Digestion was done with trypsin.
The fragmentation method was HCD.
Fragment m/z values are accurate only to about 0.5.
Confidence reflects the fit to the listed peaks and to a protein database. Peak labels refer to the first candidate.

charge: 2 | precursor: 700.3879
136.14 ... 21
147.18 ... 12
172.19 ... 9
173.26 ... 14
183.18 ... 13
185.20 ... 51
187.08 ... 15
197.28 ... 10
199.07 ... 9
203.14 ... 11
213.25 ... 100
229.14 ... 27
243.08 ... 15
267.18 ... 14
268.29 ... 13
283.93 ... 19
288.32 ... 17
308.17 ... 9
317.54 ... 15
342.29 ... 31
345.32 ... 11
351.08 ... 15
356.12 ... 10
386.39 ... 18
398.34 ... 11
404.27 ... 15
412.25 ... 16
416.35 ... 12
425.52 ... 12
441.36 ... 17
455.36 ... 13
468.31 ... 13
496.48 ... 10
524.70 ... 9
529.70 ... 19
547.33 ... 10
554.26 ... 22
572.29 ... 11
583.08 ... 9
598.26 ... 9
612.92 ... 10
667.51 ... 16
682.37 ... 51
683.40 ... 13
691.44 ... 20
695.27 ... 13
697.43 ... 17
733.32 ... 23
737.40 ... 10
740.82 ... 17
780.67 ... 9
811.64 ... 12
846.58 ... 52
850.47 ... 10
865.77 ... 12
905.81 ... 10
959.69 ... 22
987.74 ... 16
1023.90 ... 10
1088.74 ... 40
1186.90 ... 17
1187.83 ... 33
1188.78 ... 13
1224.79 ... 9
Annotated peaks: 147.18: y1 +K | 404.27: y3 +EQ | 733.32: y6 +EEA | 846.58: y7 +I | 959.69: y8 +I | 1088.74: y9 +E | 1187.83: y10 +V | 213.25: b2 +VL | 441.36: b4 +VE | 554.26: b5 +I | 667.51: b6 +I | 386.39: y3-H2O | 185.20: a2 | 691.44: precursor-H2O++ | 1188.78: y10 iso1
Peptide candidates:
  VLVEIIEEAEQK - 0.99
Mods: none
Precursor error: +0.5 ppm
Share of listed intensity explained: 40%
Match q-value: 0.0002
Protein match: Co-chaperonin GroES (groES, Q9RWR0)
Observed mass: 1398.761 Da